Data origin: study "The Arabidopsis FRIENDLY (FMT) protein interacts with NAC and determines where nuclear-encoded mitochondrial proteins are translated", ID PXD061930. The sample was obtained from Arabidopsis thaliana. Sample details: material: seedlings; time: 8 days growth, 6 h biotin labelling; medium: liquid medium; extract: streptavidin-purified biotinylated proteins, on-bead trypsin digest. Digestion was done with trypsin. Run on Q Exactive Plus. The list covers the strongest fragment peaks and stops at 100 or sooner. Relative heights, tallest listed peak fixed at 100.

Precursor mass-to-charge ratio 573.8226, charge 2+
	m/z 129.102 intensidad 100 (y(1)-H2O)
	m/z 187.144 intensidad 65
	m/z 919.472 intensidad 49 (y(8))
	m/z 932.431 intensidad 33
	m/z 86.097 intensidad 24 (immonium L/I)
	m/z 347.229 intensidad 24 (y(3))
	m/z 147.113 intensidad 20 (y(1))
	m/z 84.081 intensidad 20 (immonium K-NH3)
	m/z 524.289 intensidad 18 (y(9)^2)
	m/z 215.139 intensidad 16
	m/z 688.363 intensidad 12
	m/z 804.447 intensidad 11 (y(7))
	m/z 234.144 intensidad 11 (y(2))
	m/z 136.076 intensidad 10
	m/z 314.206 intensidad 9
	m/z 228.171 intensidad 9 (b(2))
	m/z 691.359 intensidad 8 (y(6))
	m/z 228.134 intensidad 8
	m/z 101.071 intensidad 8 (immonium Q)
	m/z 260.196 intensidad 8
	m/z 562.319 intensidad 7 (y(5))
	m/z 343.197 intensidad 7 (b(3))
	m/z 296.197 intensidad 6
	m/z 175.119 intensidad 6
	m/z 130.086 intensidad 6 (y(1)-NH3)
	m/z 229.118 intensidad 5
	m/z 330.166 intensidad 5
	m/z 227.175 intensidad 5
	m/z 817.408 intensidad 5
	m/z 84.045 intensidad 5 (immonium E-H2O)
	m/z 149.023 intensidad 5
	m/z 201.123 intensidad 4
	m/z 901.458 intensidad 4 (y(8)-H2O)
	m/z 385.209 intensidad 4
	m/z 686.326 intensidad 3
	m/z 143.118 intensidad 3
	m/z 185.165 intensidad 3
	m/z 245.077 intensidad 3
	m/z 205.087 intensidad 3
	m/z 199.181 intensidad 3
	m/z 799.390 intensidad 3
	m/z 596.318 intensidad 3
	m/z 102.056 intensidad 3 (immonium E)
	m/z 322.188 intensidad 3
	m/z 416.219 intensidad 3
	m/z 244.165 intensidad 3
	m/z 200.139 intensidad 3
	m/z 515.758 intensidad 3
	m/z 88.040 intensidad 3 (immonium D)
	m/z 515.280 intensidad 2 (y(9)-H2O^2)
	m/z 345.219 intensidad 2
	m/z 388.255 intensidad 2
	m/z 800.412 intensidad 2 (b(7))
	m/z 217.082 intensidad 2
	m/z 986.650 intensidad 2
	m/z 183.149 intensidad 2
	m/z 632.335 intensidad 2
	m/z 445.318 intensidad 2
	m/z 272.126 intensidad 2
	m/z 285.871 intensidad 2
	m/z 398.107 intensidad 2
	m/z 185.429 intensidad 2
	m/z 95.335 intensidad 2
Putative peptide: VKDLESQLSK
Probability: 0.99
Elemental formula: C49H87N13O18
Monoisotopic mass: 1145.6292 Da
Error: +1.3 ppm
Backbone bonds with an ion: 8 of 9
Precursor neutral mass: 1145.631 Da
Order not shown by the fragments: S6-Q7
Probable second peptide in the scan: TLDEGDQGALK (2+, m/z 573.79): b(2) 215.139, y(2) 260.196, b(3) 330.166, y(4) 388.255, y(7) 688.363, y(8) 817.408, y(9) 932.431